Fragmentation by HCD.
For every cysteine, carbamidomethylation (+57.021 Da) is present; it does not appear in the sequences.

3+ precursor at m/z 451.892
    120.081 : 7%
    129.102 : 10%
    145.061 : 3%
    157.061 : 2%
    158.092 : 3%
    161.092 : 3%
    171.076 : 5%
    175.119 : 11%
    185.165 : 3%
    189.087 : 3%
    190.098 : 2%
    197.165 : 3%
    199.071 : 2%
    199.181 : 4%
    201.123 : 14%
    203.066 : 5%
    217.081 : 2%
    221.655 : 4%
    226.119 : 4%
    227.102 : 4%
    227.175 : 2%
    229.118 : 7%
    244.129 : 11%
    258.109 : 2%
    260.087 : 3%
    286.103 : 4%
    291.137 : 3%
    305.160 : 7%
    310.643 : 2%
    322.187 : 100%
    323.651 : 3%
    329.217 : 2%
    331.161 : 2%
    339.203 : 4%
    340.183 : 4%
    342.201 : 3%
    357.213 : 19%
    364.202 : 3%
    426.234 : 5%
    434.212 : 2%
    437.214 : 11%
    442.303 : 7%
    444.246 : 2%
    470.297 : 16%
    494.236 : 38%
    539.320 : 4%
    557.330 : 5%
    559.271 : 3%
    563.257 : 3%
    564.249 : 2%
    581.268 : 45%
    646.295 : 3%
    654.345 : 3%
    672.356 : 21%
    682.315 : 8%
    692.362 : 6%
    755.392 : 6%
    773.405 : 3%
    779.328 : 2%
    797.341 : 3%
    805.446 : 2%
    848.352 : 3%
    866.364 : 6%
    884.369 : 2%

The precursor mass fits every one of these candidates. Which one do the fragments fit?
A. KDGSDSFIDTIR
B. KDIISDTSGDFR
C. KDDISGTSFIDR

Select B (KDIISDTSGDFR). The number of matched b and y ions is 3 for A, 15 for B and 3 for C.

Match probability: 99%
Peak annotations: 322.187 = y2, 581.268 = y5, 494.236 = y4, 672.356 = b6, 357.213 = b3, 470.297 = b4, 201.123 = int IS, 437.214 = y3, 244.129 = b2, 175.119 = y1, 682.315 = y6, 120.081 = immonium F, 442.303 = a4, 229.118 = int DI, 305.160 = y2-NH3, 755.392 = b7-H2O, 866.364 = y8-H2O, 557.330 = b5, 171.076 = int TS-H2O, 203.066 = int SD, 226.119 = b2-H2O, 339.203 = b3-H2O, 539.320 = b5-H2O, 199.181 = int II-CO, 340.183 = b3-NH3, 227.102 = b2-NH3, 773.405 = b7, 654.345 = b6-H2O, 189.087 = int TS, 158.092 = y1-NH3, 563.257 = y5-H2O, 342.201 = int DII, 145.061 = int SG, 797.341 = y7, 291.137 = y5 2+, 260.087 = int SGD, 161.092 = int TS-CO, 199.071 = int DT-H2O, 779.328 = y7-H2O, 217.081 = int DT, 227.175 = int II, 884.369 = y8, 329.217 = a3